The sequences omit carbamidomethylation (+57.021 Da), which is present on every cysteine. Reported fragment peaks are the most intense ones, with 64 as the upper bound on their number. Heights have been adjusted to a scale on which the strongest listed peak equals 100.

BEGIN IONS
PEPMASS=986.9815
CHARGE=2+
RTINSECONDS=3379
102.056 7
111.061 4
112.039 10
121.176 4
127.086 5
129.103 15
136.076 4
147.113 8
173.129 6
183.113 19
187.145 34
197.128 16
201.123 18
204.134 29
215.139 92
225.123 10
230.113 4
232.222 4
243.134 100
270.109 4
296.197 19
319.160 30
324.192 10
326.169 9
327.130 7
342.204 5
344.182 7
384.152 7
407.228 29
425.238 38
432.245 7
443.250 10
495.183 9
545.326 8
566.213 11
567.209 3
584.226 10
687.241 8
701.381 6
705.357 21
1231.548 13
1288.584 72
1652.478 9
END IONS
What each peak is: 147.113 (y1 +K), 204.134 (y2 +G), 319.160 (y3 +N[Deamidated]), 432.245 (y4 +I), 545.326 (y5 +I), 705.357 (y6 +C), 1288.584 (y12), 243.134 (b2 +EL), 342.204 (b3 +V), 443.250 (b4 +T), 129.103 (y1-H2O), 225.123 (b2-H2O), 324.192 (b3-H2O), 425.238 (b4-H2O), 102.056 (a1), 215.139 (a2), 173.129 (int VT-CO), 183.113 (int VT-H2O), 201.123 (int VT), 326.169 (int TLE-H2O), 327.130 (int PND), 344.182 (int TLE), 384.152 (int GPND), 687.241 (int PNDAEC)
Sequences that fit: {"ELVTLEGPNDAECIIN[Deamidated]GK": 0.99}
Calculated mass: 1971.9459 Da; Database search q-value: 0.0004; Source protein: 8-amino-7-ketopelargonate synthase (TPE_1885, S6A8S9); Order not shown by the fragments: E1-L2, L5-E6, G7-E12

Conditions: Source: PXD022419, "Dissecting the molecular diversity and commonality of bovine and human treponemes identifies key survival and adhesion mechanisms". Conditions of this sample: organism: Treponema pedis; material: cell pellet. Protein digestion was performed with trypsin. MS used: Q Exactive.